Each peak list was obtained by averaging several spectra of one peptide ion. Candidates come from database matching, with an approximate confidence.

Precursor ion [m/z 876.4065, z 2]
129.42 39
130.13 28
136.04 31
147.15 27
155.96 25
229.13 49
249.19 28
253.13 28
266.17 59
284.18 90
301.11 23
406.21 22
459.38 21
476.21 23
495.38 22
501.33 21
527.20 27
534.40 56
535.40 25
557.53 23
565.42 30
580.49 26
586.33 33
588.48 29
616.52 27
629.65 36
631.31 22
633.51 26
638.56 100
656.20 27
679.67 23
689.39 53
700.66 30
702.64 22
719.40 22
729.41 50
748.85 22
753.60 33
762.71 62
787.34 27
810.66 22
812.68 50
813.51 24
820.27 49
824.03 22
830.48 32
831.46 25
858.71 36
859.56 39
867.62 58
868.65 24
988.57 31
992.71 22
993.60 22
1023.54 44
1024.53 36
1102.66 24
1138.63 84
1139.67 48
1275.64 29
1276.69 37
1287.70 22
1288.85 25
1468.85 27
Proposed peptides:
1. IDFTHDTGTMVSYHK 0.99
Calculated monoisotopic mass: 1750.7985 Da | Explained intensity: 49%
Ion assignments:
638.56: y(11)²⁺
284.18: y(2)
1138.63: y(10)
762.71: y(13)²⁺
266.17: y(2)-H2O
867.62: p-H2O²⁺
534.40: y(4)
729.41: b(6)
229.13: b(2)
820.27: y(14)²⁺
1139.67: y(10) isotope
1023.54: y(9)
1024.53: y(9) isotope
830.48: b(7)
988.57: b(9)
136.04: imm. Y
1275.64: y(11)
130.13: y(1)-NH3
1468.85: b(13)
147.15: y(1)
633.51: y(5)
535.40: y(4) isotope
1287.70: b(12)-H2O
459.38: b(4)-H2O

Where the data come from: The origin of the sample is Zea mays. The fragmentation method was HCD. Fragments were measured at unit resolution, so match them within 0.5 m/z.